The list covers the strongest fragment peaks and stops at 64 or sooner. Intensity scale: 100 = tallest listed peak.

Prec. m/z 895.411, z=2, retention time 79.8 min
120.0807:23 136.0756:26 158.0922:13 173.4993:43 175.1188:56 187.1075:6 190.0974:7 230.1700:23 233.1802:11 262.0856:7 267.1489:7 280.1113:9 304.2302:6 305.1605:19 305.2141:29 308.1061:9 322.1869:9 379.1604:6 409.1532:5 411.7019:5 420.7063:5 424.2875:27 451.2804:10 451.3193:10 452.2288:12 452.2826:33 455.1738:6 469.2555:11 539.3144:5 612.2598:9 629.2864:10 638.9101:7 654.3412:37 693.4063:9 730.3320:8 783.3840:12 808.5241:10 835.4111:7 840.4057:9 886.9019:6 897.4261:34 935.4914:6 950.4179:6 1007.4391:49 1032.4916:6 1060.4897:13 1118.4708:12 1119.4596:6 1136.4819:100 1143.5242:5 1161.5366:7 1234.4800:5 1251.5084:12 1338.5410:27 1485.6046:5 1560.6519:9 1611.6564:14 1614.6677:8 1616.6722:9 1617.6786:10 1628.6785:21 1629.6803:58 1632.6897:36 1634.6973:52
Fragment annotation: [(175.1188, "y1"), (322.1869, "y2"), (469.2555, "y3"), (629.2864, "y4"), (730.3320, "y5"), (950.4179, "y7"), (1007.4391, "y8"), (1136.4819, "y9"), (1251.5084, "y10"), (1338.5410, "y11"), (452.2826, "b1"), (539.3144, "b2"), (654.3412, "b3"), (783.3840, "b4"), (840.4057, "b5"), (897.4261, "b6"), (1060.4897, "b7"), (1161.5366, "b8"), (158.0922, "y1-NH3"), (305.1605, "y2-NH3"), (452.2288, "y3-NH3"), (612.2598, "y4-NH3"), (1118.4708, "y9-H2O"), (1119.4596, "y9-NH3"), (1234.4800, "y10-NH3"), (1143.5242, "b8-H2O"), (424.2875, "a1"), (1032.4916, "a7"), (886.9019, "precursor-NH3++"), (262.0856, "TC[+57.0215] internal"), (280.1113, "C[+57.0215]F-CO internal"), (308.1061, "C[+57.0215]F internal"), (379.1604, "GGYT internal"), (409.1532, "TC[+57.0215]F internal"), (455.1738, "C[+57.0215]FF internal"), (120.0807, "imm F"), (136.0756, "imm Y"), (305.2141, "cleaved tag")]
Peptide call: [+304.2071]-FSDEGGYTC[+57.0215]FFR
ID confidence: 99%
Mods: a TMTpro tag on the N-terminus and carbamidomethylation on C9 | Formula: C75[13C]7H113N17[15N]2O24S | Calculated mass: 1788.8102 Da | From protein: Myelin-oligodendrocyte glycoprotein (Mog, Q63345) | Position in protein: 117-128 | Stretches of unproven order: none

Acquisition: The sample was taken from Rattus norvegicus. The sample: material: whole brain. Digestion of the proteins employed trypsin. The instrument was Orbitrap Fusion, and the fragmentation method was HCD.